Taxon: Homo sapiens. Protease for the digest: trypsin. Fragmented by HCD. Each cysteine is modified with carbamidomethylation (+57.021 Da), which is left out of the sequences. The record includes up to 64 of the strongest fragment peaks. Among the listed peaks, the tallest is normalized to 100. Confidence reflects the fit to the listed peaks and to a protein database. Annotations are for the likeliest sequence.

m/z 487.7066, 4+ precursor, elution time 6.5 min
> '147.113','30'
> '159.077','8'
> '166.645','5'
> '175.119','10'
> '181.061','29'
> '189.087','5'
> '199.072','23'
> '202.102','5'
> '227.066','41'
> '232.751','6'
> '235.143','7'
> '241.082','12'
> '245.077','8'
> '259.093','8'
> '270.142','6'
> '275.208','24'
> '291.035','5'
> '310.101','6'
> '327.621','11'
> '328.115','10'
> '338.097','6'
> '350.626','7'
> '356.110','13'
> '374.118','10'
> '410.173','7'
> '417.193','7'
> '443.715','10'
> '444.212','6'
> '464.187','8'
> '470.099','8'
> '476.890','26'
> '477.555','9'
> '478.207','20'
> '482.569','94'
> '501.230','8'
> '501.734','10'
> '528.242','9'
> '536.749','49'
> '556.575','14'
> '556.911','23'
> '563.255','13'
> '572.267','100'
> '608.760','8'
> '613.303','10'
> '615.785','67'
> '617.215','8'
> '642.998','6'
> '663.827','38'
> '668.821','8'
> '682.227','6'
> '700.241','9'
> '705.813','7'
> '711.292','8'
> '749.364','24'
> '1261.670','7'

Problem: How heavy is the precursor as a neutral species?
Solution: 1946.797 Da, obtained as 4 × (m/z − 1.00728).

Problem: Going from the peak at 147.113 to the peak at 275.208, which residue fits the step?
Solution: They sit 128.095 apart, and that matches lysine (K) (residue mass 128.095).

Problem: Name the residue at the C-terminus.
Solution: Lysine (K)

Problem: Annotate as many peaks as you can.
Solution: 147.11 y_1 +K, 275.21 y_2 +K, 749.36 y_6, 443.72 y_7²⁺ +H, 501.23 y_8²⁺ +D, 536.75 y_9²⁺ +A, 572.27 y_10²⁺ +A, 615.79 y_11²⁺ +S, 245.08 b_2 +ED, 374.12 b_3 +E, 528.24 y_9-NH3²⁺, 227.07 b_2-H2O, 356.11 b_3-H2O, 700.24 b_6-H2O, 159.08 int SA, 189.09 int TS, 241.08 int EE-H2O, 259.09 int EE, 501.73 y_8²⁺ 13C

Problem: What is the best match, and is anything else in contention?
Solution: {"EDEENTSAADHSEEEKK": "99%"}